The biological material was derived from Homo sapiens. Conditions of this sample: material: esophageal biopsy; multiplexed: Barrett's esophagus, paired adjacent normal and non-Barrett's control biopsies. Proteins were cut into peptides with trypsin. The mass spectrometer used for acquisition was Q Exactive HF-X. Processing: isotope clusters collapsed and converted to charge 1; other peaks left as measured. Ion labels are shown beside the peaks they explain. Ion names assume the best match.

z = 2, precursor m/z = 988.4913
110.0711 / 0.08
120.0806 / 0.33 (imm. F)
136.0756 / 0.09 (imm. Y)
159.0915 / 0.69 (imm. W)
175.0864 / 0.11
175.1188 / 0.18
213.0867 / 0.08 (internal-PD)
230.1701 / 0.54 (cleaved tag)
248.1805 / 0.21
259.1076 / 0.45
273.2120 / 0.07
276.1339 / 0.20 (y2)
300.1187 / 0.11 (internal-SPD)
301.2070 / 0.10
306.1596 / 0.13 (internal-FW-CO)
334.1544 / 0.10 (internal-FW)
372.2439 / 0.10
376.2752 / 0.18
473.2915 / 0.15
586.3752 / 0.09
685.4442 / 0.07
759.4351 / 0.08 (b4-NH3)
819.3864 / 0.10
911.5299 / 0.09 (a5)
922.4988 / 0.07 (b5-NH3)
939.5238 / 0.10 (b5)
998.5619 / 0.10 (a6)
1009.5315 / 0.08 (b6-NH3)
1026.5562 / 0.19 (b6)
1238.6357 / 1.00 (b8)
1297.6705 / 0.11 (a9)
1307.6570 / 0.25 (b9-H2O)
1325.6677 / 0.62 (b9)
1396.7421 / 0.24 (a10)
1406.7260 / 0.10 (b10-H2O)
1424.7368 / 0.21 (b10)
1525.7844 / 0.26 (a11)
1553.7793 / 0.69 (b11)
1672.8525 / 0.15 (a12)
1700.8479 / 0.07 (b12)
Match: (tmt)-RNLYYSPDSVEFWA
P(correct): 0.99
Modified residues: a TMT 6/10/11-plex tag on the N-terminus; Chemical formula: C90[13C]4H131N20[15N]O26; Calculated mass: 1974.9679 Da; Explained intensity: 78%; Bond coverage: 7 of 13; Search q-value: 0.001; Protein match: Gastric triacylglycerol lipase (LIPF, P07098); Species: Homo sapiens; Neutral mass: 1974.968 Da; Stretches of unproven order: R1-Y5, P7-D8, W13-A14